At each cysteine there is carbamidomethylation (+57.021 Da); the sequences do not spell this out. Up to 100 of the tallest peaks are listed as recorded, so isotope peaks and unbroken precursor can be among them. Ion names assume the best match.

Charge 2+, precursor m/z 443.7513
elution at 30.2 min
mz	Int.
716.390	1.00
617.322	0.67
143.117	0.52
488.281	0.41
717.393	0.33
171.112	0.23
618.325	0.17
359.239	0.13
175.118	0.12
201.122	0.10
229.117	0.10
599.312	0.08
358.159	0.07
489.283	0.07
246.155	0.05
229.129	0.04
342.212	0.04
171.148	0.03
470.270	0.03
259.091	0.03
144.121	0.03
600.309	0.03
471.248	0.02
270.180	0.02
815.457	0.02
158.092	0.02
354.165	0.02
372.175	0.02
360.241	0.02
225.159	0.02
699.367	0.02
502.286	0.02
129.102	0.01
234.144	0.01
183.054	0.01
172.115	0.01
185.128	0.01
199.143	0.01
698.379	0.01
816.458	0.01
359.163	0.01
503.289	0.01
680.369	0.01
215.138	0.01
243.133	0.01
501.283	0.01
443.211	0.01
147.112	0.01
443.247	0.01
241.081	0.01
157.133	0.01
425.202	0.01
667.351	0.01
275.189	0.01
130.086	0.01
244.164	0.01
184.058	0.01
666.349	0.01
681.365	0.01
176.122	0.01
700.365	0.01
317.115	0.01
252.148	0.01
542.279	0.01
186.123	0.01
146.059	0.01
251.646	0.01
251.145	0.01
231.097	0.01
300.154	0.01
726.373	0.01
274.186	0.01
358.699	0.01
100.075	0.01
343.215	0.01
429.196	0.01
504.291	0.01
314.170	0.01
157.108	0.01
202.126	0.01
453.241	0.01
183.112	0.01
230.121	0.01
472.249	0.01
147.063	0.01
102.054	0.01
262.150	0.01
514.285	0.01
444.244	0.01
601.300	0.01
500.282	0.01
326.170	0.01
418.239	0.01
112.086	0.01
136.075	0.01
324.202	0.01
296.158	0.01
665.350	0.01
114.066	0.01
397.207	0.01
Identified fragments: 102.054 = E immonium; 112.086 = R-NH3 immonium; 143.117 = a2+; 144.121 = a2+ isotope; 157.108 = y1-H2O+; 157.133 = int. LA-CO; 158.092 = y1-NH3+; 171.112 = b2+; 171.148 = int. VV-CO; 172.115 = b2+ isotope; 175.118 = y1+; 176.122 = y1+ isotope; 185.128 = int. LA; 199.143 = int. VV; 201.122 = int. VE-CO; 202.126 = int. VE-CO isotope; 215.138 = int. EL-CO; 229.117 = int. VE; 229.129 = y2-NH3+; 230.121 = int. VE isotope; 231.097 = int. EE-CO; 241.081 = int. EE-H2O; 243.133 = int. EL; 246.155 = y2+; 259.091 = int. EE; 270.180 = b3+; 296.158 = int. ELA-H2O; 314.170 = int. ELA; 342.212 = y3-NH3+; 343.215 = y3-NH3+ isotope; 354.165 = int. EEL-H2O; 358.159 = int. VEE; 358.699 = y6++; 359.163 = int. VEE isotope; 359.239 = y3+; 360.241 = y3+ isotope; 372.175 = int. EEL; 443.211 = int. EELA; 470.270 = y4-H2O+; 488.281 = y4+; 489.283 = y4+ isotope; 599.312 = y5-H2O+; 617.322 = y5+; 618.325 = y5+ isotope; 698.379 = y6-H2O+; 699.367 = y6-NH3+; 700.365 = y6-NH3+ isotope; 716.390 = y6+; 717.393 = y6+ isotope; 815.457 = y7+; 816.458 = y7+ isotope
Best candidate: AVVEELAR
Confidence: secure
Mods: none
Calculated mass: 885.4920 Da
Share of listed intensity explained: 92%
Neutral mass: 885.488 Da
Order taken from the database: none

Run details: Protease: trypsin. Mass spectrometer: Orbitrap Fusion Lumos. Fragmentation method: HCD.